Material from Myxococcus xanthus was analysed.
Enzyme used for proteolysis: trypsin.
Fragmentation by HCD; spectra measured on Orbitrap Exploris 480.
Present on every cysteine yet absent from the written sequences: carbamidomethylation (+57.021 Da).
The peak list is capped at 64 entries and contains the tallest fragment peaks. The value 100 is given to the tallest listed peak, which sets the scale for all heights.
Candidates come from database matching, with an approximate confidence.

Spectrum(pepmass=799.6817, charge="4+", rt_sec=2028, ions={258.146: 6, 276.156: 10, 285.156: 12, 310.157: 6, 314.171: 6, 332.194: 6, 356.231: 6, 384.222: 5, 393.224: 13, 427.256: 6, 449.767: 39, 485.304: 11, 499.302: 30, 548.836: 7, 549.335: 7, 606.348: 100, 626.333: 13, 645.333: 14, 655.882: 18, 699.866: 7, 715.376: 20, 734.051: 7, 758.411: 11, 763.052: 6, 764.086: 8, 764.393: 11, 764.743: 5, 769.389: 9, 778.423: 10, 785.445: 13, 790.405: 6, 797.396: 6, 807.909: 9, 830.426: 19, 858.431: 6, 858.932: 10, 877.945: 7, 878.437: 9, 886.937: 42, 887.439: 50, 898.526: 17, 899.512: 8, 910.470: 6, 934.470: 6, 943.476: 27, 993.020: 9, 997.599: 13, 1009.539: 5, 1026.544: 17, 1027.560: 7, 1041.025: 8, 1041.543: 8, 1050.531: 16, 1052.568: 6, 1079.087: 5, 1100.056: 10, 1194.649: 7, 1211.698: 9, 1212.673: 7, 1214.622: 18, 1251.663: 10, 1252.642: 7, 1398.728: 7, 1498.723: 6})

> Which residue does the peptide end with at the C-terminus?
Lysine, i.e. K.

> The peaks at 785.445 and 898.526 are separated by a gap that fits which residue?
Gap of 113.081 observed, consistent with residue mass 113.084 for leucine or isoleucine (L/I).

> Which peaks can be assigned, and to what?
{"y2 +EK": 276.156, "y7": 830.426, "y9 +PV": 1026.544, "y11 +PA": 1194.649, "y12 +G": 1251.663, "y12^2+": 626.333, "y13 +F": 1398.728, "y13^2+": 699.866, "y14^2+ +E": 764.393, "y15^2+ +S": 807.909, "y16^2+ +T": 858.431, "y17^2+ +G": 886.937, "y18^2+ +L": 943.476, "y19^2+ +V": 993.020, "y20^2+ +D": 1050.531, "y21^2+ +V": 1100.056, "b8": 785.445, "b8^2+": 393.224, "b9 +L": 898.526, "b9^2+": 449.767, "b10 +V": 997.599, "b10^2+": 499.302, "b11^2+ +V": 548.836, "b12 +D": 1211.698, "b12^2+": 606.348, "b13^2+ +V": 655.882, "b18^2+": 899.512, "y2-H2O": 258.146, "y17-H2O^2+": 877.945, "y17-NH3^2+": 878.437, "y18-H2O^2+": 934.470, "b8-H2O^2+": 384.222, "internal VVD": 314.171, "internal LVVD": 427.256, "b11^2+ isotope": 549.335, "y16^2+ isotope": 858.932, "y17^2+ isotope": 887.439}

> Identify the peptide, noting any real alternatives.
AVVAHHAVLVVDVLGTSEFGPAPVPDKVDEK (confidence 0.99)

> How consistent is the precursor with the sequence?
The deviation from the calculated m/z of 799.6817 is 0.0 ppm.